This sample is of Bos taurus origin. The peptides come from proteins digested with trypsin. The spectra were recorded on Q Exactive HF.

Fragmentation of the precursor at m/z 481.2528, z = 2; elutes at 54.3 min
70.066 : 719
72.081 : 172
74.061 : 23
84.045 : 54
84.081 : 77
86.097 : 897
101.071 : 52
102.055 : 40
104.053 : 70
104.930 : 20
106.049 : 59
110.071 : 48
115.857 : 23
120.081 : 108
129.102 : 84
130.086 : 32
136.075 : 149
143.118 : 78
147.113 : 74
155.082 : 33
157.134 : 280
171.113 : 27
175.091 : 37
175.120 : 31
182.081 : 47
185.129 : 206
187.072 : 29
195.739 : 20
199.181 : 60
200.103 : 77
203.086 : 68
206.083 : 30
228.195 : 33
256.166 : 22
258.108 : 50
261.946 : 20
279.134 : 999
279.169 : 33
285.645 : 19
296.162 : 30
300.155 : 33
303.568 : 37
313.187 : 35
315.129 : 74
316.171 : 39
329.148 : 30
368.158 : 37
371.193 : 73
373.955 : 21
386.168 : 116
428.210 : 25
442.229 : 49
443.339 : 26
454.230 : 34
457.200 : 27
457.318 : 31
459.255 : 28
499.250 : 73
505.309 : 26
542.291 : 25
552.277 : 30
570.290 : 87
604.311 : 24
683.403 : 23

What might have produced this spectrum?
ALADAQIPY (0.99)

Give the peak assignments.
279.134 -> y_2+ | 86.097 -> immonium L/I | 70.066 -> immonium P | 157.134 -> a_2+ | 185.129 -> b_2+ | 136.075 -> immonium Y | 386.168 -> int ADAQ | 570.290 -> b_6+ | 200.103 -> int AQ | 315.129 -> int DAQ | 371.193 -> b_4+ | 84.045 -> immonium Q-NH3 | 101.071 -> immonium Q | 258.108 -> int ADA | 442.229 -> b_5+ | 182.081 -> y_1+ | 313.187 -> int AQI | 300.155 -> int LAD | 552.277 -> b_6-H2O+ | 187.072 -> int AD | 542.291 -> a_6+ | 256.166 -> b_3+